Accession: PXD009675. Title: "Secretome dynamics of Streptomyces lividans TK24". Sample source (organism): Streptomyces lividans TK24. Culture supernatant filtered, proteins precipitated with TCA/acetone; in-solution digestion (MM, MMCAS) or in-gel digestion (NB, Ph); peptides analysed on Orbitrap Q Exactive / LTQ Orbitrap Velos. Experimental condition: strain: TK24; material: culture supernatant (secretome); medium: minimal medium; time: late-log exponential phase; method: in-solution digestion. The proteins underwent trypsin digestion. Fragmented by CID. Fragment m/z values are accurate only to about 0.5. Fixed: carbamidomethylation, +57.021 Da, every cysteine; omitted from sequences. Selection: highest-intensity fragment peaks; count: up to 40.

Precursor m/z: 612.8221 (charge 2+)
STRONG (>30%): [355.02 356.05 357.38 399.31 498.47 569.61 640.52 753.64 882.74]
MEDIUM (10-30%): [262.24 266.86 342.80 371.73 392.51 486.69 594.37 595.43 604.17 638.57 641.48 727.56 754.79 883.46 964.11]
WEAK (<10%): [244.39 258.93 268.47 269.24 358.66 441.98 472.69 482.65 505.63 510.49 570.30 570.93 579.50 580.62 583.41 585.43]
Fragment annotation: 262.24 -> y2 +SR, 399.31 -> y3 +H, 498.47 -> y4 +V, 569.61 -> y5 +A, 640.52 -> y6 +A, 753.64 -> y7 +L, 882.74 -> y8 +E, 441.98 -> y8++, 585.43 -> b6, 727.56 -> b8 +AA, 638.57 -> b7-H2O, 604.17 -> precursor-H2O++, 641.48 -> y6 iso1, 754.79 -> y7 iso1
What it could be:
1. GGEVELAAVHSR, 99%
Chemical formula: C51H85N17O18
Error: +3.1 ppm
Organism: Streptomyces lividans
Observed mass: 1223.630 Da
Cleavage: one end was not made by the enzyme
Stretches of unproven order: G1-V4, S11-R12